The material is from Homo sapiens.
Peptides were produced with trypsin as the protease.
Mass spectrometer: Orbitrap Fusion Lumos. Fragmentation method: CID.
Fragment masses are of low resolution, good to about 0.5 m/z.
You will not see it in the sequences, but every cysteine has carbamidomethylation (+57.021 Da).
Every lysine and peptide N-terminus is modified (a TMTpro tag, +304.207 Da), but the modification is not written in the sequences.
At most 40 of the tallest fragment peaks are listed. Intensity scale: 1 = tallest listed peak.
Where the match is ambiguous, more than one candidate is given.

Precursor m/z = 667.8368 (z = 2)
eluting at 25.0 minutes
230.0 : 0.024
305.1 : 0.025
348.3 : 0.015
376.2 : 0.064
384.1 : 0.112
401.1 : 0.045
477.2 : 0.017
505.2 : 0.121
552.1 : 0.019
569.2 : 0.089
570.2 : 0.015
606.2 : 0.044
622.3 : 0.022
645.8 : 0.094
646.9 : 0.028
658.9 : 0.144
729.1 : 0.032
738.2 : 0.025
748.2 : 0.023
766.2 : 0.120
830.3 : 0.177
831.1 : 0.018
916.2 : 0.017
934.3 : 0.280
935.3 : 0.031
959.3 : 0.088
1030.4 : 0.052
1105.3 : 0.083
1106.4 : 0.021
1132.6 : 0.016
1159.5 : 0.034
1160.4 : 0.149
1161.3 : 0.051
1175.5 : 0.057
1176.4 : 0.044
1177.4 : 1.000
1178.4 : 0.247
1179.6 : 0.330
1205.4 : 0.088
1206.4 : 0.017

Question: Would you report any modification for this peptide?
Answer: No modifications to list.

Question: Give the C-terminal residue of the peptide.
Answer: Residue: arginine (R).

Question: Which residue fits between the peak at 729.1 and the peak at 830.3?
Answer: Between the peaks lies a gap of 101.2, matching threonine (T), for which the residue mass is 101.0.

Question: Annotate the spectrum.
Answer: {"376.2": "b(1)", "384.1": "y(3)-NH3", "401.1": "y(3)", "477.2": "a(2)", "505.2": "b(2)", "569.2": "y(5)", "570.2": "y(5) 13C", "606.2": "b(3)", "658.9": "prec-H2O^2", "729.1": "y(6)", "738.2": "a(4)", "748.2": "b(4)-H2O", "766.2": "b(4)", "830.3": "y(7)", "831.1": "y(7) 13C", "934.3": "b(6)", "935.3": "b(6) 13C", "959.3": "y(8)", "1160.4": "b(8)", "1161.3": "b(8) 13C"}

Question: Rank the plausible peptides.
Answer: AETCPAPER [99%]

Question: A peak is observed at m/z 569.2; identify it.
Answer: m/z 569.2 = y(5); the last 5 residues (PAPER), charge 1+.